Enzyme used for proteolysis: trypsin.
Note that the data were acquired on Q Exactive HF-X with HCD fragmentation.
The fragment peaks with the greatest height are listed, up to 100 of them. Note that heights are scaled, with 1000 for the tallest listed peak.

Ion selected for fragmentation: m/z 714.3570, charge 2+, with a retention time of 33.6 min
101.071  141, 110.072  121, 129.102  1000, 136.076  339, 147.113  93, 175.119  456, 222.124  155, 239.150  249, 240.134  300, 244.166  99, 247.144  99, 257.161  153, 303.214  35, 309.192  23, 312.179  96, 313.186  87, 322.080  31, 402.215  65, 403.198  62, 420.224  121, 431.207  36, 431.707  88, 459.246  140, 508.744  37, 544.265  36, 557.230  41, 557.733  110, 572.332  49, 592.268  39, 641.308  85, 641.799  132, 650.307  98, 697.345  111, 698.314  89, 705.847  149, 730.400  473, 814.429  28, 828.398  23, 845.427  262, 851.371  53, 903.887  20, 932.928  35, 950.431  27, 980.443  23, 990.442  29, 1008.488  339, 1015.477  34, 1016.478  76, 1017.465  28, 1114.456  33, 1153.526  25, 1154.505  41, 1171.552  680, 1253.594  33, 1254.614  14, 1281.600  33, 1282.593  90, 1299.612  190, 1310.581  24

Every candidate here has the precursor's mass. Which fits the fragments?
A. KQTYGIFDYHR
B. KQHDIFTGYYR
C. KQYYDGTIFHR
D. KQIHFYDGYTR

The answer is C.

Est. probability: 99%
What each peak is:
175.119  y1
312.179  y2
459.246  y3
572.332  y4
730.400  y6
845.427  y7
1008.488  y8
1171.552  y9
1299.612  y10
650.307  y10²⁺
257.161  b2
420.224  b3
698.314  b5
1253.594  b10
828.398  y7-NH3
1281.600  y10-H2O
1282.593  y10-NH3
641.308  y10-H2O²⁺
641.799  y10-NH3²⁺
239.150  b2-H2O
240.134  b2-NH3
402.215  b3-H2O
403.198  b3-NH3
705.847  precursor-NH3²⁺
101.071  immonium Q
110.072  immonium H
136.076  immonium Y